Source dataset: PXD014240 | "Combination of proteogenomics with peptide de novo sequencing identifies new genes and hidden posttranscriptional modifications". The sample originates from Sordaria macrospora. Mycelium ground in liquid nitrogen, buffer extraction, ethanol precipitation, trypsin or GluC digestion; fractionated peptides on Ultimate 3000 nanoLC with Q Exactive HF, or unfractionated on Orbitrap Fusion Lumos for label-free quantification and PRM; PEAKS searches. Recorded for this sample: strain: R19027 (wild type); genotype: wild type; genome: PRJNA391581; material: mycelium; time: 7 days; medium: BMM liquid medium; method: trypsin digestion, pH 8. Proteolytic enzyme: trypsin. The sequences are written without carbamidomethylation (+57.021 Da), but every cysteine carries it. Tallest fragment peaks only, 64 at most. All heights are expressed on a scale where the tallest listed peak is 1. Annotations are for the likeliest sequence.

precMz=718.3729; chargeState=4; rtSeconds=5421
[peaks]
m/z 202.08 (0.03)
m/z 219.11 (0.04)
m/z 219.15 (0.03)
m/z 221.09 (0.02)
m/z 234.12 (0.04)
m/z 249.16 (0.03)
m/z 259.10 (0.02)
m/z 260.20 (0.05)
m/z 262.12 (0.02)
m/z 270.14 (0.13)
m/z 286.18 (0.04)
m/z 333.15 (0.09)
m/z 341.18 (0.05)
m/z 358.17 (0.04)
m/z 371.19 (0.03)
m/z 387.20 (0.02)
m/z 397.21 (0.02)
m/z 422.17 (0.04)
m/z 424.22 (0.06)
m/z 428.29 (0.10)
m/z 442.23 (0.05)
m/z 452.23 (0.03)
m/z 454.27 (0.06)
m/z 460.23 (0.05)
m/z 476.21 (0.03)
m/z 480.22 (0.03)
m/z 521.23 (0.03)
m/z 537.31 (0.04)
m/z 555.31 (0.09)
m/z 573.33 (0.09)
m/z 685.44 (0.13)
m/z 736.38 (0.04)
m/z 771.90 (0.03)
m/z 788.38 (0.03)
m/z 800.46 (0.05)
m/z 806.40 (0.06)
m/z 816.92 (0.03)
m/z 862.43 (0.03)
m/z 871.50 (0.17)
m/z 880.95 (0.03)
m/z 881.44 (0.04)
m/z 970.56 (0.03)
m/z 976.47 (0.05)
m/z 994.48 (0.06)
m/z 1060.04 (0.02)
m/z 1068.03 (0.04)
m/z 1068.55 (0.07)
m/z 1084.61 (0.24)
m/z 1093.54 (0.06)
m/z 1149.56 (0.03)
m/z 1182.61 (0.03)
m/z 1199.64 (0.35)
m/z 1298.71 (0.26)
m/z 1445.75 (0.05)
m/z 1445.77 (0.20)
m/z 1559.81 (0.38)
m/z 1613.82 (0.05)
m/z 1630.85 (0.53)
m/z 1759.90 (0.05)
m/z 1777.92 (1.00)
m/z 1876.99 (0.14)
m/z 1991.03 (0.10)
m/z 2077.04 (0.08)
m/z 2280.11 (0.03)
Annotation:
260.20  y_2
428.29  y_4
685.44  y_6
800.46  y_7
871.50  y_8
970.56  y_9
1084.61  y_10
1199.64  y_11
1298.71  y_12
1445.77  y_13
1559.81  y_14
1630.85  y_15
1777.92  y_16
1876.99  y_17
1991.03  y_18
1068.03  y_20^2+
1149.56  y_21^2+
460.23  b_5
573.33  b_6
736.38  b_7
994.48  b_10
1093.54  b_11
1182.61  y_11-NH3
771.90  y_14-NH3^2+
1613.82  y_15-NH3
1759.90  y_16-H2O
880.95  y_16-NH3^2+
2280.11  y_21-H2O
270.14  b_3-H2O
371.19  b_4-H2O
442.23  b_5-H2O
555.31  b_6-H2O
862.43  b_9-H2O
976.47  b_10-H2O
202.08  SN internal
219.11  FA internal
221.09  YG internal
234.12  NF-CO internal
259.10  GSN internal
262.12  NF internal
286.18  TAL internal
333.15  FAN internal
358.17  GSNV internal
422.17  YGSN internal
476.21  NFVD internal
480.22  FANF internal
Best candidate: TSVTALYGSNVFANFVDNVADRTPALK
Confidence: 99%
Theoretical neutral mass: 2869.4610 Da
Error: +0.5 ppm
Explained intensity: 87%
Bonds covered: 18 of 26
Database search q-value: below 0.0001
Species: Sordaria macrospora
Neutral mass: 2869.462 Da